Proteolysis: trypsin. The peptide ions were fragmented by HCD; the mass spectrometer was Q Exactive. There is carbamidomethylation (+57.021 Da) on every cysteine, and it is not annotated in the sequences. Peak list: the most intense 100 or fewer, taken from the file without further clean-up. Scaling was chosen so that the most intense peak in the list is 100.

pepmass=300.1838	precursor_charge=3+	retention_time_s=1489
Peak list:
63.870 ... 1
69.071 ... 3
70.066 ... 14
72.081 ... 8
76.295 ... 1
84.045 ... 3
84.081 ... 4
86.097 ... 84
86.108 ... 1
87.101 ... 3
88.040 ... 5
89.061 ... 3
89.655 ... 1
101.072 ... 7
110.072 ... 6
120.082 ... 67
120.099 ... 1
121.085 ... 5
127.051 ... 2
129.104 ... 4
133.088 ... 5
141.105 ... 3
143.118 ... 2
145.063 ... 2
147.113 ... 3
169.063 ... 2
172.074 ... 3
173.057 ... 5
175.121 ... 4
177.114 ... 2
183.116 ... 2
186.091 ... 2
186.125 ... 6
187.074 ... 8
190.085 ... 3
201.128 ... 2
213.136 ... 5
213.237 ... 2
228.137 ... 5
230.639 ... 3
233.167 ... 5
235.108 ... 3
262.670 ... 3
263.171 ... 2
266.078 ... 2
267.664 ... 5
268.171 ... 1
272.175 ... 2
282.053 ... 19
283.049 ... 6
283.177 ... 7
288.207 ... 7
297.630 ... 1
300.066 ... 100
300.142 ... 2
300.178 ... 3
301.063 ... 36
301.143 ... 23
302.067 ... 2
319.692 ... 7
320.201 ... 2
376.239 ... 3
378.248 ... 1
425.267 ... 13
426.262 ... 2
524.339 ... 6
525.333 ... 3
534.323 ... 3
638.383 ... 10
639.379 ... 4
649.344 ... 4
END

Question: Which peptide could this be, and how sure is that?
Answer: FINVHLR
Conf.: 99%

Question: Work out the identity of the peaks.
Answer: 72.081 imm. V; 86.097 imm. L/I; 87.101 imm. L/I isotope; 110.072 imm. H; 120.082 imm. F; 121.085 imm. F isotope; 175.121 y1; 213.136 y3^2; 228.137 internal IN; 233.167 a2; 262.670 y4^2; 263.171 y4^2 isotope; 288.207 y2; 319.692 y5^2; 376.239 y6^2; 425.267 y3; 524.339 y4; 638.383 y5

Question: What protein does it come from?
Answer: Arginine--tRNA ligase, cytoplasmic (RARS1, P54136), residues 161 to 167.

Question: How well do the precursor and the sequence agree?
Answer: Computed m/z 300.1801, giving +12.3 ppm error.